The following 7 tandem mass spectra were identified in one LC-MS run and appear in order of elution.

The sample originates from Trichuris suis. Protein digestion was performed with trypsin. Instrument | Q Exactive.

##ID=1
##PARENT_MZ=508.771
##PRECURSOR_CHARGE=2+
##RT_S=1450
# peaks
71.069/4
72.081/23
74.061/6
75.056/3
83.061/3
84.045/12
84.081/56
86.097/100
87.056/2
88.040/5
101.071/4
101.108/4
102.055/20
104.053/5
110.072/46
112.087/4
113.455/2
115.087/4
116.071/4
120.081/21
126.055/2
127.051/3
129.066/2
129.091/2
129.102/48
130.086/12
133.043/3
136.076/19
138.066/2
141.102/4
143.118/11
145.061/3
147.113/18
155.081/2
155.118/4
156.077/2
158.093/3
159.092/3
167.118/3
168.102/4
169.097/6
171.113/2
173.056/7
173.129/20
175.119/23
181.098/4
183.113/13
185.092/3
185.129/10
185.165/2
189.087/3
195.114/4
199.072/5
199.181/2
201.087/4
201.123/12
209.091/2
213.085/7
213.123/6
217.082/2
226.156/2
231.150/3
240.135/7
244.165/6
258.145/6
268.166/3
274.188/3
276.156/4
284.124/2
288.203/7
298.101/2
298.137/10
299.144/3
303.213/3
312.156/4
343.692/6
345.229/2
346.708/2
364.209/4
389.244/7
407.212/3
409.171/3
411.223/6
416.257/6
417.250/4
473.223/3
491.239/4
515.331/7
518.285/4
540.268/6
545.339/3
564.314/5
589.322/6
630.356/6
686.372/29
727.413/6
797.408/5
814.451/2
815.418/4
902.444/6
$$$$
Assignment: LSEPAELEK picked at isotope +1
Confidence: confident, 99%
Calculated monoisotopic mass: 1014.5233 Da
Assigned peaks: Imm-E-H2O 84.045; Imm-K-NH3 84.081; Imm-L/I 86.097; Imm-K 101.108; Imm-E 102.055; y1-H2O 129.102; y1-NH3 130.086; y1 147.113; a2 173.129; b2-H2O 183.113; b2 201.123; y2-H2O 258.145; y2 276.156; b3-H2O 312.156; y6++ 343.692; y3 389.244; int PAEL 411.223; y4 518.285; int PAELE 540.268; y5 589.322; y6 686.372; y7-H2O 797.408; y7 815.418; y8 902.444

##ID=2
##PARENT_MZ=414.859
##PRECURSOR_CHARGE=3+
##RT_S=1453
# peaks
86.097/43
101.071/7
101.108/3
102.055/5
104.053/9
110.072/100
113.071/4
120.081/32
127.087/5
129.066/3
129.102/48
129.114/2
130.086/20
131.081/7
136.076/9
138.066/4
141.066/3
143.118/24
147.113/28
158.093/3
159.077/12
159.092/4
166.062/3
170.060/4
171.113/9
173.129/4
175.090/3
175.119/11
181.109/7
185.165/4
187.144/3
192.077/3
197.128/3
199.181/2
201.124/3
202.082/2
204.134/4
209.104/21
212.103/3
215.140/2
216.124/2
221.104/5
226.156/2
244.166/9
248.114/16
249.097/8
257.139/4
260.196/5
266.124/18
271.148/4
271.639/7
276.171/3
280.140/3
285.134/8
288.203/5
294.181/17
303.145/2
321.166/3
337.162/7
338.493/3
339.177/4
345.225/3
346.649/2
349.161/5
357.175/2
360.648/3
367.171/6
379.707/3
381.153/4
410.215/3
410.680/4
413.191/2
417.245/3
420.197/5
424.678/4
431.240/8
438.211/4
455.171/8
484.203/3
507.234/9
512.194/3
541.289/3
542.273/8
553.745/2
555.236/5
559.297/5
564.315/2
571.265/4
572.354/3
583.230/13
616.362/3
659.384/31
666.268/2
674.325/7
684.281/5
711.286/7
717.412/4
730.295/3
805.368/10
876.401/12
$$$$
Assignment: TGAHAMDQHFK
Confidence: confident, 99%
Calculated monoisotopic mass: 1241.5611 Da; Taxon: Trichuris suis; Cleavage: one end was not made by the enzyme
Assigned peaks: Imm-Q 101.071; Imm-K 101.108; Imm-M 104.053; Imm-H 110.072; Imm-F 120.081; int GA 129.066; y1-H2O 129.102; y1-NH3 130.086; a2 131.081; b2-H2O 141.066; y1 147.113; b2 159.077; int AH-CO 181.109; int AH 209.104; b3-H2O 212.103; y3++ 216.124; int HF-CO 257.139; int QH 266.124; y4-NH3++ 271.639; y2-H2O 276.171; int AHA 280.140; int HF 285.134; y2 294.181; int GAHA 337.162; y8+++ 338.493; a4 339.177; b4-H2O 349.161; b4 367.171; int DQH 381.153; a5 410.215; int QHF 413.191; b5-H2O 420.197; y3 431.240; b5 438.211; int HAMD 455.171; y8++ 507.234; int MDQH 512.194; y4-H2O 541.289; y4-NH3 542.273; y4 559.297; y10++ 571.265; b7-H2O 666.268; y5 674.325; b7 684.281; y6 805.368; y7 876.401

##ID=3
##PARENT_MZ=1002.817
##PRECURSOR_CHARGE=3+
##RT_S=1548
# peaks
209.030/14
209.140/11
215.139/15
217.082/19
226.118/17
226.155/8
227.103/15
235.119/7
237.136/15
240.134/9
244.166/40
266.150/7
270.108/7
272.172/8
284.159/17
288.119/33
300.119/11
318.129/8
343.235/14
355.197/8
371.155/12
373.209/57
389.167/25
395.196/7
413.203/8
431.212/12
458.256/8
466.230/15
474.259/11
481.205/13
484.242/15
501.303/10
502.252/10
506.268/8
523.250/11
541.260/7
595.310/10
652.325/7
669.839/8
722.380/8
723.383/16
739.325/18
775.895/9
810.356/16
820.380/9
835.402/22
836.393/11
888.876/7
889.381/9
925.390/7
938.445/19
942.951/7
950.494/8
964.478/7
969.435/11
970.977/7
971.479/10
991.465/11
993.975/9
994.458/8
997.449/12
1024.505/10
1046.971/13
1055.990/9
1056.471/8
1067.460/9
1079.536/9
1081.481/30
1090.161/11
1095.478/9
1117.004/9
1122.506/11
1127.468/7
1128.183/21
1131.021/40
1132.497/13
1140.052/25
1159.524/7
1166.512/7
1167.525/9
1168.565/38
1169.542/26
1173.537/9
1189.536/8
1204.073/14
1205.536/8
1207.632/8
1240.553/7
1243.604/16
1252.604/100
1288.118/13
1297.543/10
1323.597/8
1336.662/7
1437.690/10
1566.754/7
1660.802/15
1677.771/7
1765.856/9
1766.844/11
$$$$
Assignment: LTSEAPAGPAETDAQETEKEQVQHDVPK picked at isotope +1
Confidence: confident, 99%
Calculated monoisotopic mass: 3004.4262 Da; Taxon: Trichuris suis
Assigned peaks: b2 215.139; int PAG 226.118; y2-H2O 226.155; int APA 240.134; y2 244.166; int SEA-H2O 270.108; b3-H2O 284.159; int SEA 288.119; int TSE-H2O 300.119; int TSE 318.129; y3 343.235; int TSEA 389.167; b4-H2O 413.203; b4 431.212; y4 458.256; b5-H2O 484.242; b5 502.252; int PAGPAE 523.250; y5 595.310; b7-H2O 652.325; y6 723.383; y8 950.494; y17++ 991.465; b11 1024.505; y18++ 1055.990; y9 1079.536; y20-H2O++ 1131.021; y20++ 1140.052; y21++ 1168.565; y22++ 1204.073; y10 1207.632; b13 1240.553; y23-H2O++ 1243.604; y23++ 1252.604; y24++ 1288.118; b25-NH3++ 1323.597; y11 1336.662; y27-H2O++ 1437.690; y13 1566.754; y15 1765.856

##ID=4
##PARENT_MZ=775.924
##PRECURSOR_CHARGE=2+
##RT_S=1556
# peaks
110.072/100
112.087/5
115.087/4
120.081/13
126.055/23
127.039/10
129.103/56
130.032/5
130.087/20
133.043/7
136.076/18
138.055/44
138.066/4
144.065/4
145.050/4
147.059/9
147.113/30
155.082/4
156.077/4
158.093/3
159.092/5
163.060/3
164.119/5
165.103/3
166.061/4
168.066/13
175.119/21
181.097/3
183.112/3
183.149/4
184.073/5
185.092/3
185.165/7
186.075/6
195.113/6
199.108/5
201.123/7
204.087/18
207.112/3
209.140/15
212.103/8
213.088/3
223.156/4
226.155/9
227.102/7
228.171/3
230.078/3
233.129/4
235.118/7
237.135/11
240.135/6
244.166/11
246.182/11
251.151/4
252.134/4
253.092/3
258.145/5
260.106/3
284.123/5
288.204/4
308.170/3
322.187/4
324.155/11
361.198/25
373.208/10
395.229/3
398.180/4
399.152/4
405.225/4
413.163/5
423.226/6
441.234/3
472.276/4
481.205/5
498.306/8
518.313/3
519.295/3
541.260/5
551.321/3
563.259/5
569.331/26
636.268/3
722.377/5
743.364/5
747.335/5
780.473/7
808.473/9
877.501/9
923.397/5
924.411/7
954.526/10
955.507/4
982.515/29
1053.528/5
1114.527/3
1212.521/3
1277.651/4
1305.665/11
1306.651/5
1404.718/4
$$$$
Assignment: ILRDPNVC[+71.0371]PPEVK
Confidence: probable, 90%
Calculated monoisotopic mass: 1549.8286 Da
Assigned peaks: Imm-R-NH3 112.087; y1-H2O 129.103; y1-NH3 130.087; y1 147.113; y2-H2O 228.171; y2 246.182; y4 472.276; b4 498.306; y5-H2O 551.321; y5 569.331; y6 743.364; a7 780.473; b7 808.473; a8 954.526; b8 982.515; y9 1053.528; b11 1305.665; y11-H2O 1306.651; b12 1404.718

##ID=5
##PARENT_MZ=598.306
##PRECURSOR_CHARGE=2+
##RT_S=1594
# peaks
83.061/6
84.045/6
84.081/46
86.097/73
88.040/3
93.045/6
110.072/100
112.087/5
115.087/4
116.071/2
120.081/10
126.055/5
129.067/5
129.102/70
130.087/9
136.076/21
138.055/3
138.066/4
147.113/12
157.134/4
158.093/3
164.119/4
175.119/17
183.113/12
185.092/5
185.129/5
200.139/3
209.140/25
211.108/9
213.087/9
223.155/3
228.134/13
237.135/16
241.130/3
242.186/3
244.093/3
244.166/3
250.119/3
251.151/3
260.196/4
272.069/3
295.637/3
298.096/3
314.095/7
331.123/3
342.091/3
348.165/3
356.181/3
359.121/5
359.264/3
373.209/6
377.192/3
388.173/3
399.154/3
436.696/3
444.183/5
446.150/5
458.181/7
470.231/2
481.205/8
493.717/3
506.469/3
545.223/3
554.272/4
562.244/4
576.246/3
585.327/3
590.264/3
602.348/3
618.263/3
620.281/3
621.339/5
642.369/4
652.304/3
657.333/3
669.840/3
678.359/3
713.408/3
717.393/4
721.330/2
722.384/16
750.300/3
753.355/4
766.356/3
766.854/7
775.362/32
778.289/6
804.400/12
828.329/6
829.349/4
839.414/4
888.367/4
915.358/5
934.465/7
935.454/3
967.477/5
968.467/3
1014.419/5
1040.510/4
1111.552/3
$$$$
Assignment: LNYSDQDVIK picked at isotope +1
Confidence: probable, 85%
Calculated monoisotopic mass: 1193.5928 Da
Assigned peaks: Imm-Q-NH3 84.045; Imm-K-NH3 84.081; Imm-L/I 86.097; Imm-D 88.040; y1-H2O 129.102; y1-NH3 130.087; Imm-Y 136.076; y1 147.113; a2 200.139; b2-NH3 211.108; b2 228.134; y2-H2O 242.186; y2 260.196; int SDQ 331.123; int DQD 359.121; y3 359.264; int SDQD 446.150; y5-NH3 585.327; y5 602.348; y7 804.400; y8 967.477

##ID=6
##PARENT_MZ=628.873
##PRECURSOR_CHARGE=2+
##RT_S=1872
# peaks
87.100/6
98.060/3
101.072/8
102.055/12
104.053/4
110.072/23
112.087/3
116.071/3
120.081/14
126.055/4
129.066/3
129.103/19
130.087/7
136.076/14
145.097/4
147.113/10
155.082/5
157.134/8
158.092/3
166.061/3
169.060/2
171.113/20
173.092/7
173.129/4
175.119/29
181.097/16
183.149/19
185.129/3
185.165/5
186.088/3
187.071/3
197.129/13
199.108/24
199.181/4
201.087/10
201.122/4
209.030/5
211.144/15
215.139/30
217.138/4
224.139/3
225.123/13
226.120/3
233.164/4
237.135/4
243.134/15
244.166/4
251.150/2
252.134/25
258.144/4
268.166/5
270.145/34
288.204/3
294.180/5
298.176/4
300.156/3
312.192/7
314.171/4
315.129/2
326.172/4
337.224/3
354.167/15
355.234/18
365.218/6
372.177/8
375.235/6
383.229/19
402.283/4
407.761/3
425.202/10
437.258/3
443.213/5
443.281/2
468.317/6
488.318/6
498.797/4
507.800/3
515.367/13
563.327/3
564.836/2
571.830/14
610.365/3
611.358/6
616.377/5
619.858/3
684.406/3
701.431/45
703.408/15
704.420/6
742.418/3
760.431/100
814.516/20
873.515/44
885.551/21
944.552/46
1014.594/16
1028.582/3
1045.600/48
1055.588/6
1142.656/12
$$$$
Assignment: IPTAIGSQLSIR picked at isotope +1
Confidence: confident, 99%
Calculated monoisotopic mass: 1254.7296 Da
Assigned peaks: Imm-Q 101.072; Imm-R-NH3 112.087; y1-NH3 158.092; y1 175.119; a2 183.149; b2 211.144; int PTA-H2O 252.134; int IGS 258.144; int PTA 270.145; y2 288.204; b3-H2O 294.180; b3 312.192; a4 355.234; b4-H2O 365.218; y3 375.235; b4 383.229; y8++ 437.258; y4 488.318; y11++ 571.830; y5 616.377; p-NH3++ 619.858; y6 703.408; y7-H2O 742.418; y7 760.431; y8 873.515; y9 944.552; y10-NH3 1028.582; y10 1045.600; y11 1142.656

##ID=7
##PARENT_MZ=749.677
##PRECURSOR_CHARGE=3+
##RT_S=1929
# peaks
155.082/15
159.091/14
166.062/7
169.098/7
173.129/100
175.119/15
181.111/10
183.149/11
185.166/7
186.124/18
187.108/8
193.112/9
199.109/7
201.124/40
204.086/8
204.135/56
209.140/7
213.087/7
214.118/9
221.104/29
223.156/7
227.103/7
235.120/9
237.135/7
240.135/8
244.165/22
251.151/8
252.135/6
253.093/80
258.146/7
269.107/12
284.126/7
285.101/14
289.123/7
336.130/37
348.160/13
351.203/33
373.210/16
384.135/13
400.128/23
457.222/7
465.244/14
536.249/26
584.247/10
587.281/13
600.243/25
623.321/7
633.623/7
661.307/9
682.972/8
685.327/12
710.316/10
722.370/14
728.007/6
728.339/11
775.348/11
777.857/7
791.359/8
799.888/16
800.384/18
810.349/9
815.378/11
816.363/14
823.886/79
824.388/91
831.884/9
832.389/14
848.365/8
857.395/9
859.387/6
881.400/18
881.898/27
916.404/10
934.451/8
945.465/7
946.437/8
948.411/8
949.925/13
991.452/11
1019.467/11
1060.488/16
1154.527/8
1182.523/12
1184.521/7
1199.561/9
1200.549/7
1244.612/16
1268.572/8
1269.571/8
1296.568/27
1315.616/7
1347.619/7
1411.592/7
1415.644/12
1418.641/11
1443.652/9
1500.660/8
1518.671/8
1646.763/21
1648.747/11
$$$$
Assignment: SIM[+15.9949]HDPMAMRPFMGYNFGK picked at isotope +1
Confidence: confident, 99%
Calculated monoisotopic mass: 2244.9941 Da; Taxon: Trichuris suis
Assigned peaks: a2 173.129; y2-H2O 186.124; y2-NH3 187.108; b2 201.124; y2 204.135; b3 348.160; y3 351.203; int M[+15.9949]HD 400.128; y4 465.244; b5-CH4SO 536.249; int PMAMR 587.281; b5 600.243; y16+++ 633.623; y6 685.327; p-CH4SO+++ 728.007; p-CH4SO+++ 13C 728.339; y13++ 775.348; y14-NH3++ 815.378; y7 816.363; y14++ 823.886; y14++ 13C 824.388; y15++ 881.400; y15++ 13C 881.898; b16++ 948.411; y16++ 949.925; y9 1060.488; y10-NH3 1199.561; y11 1347.619; y14 1646.763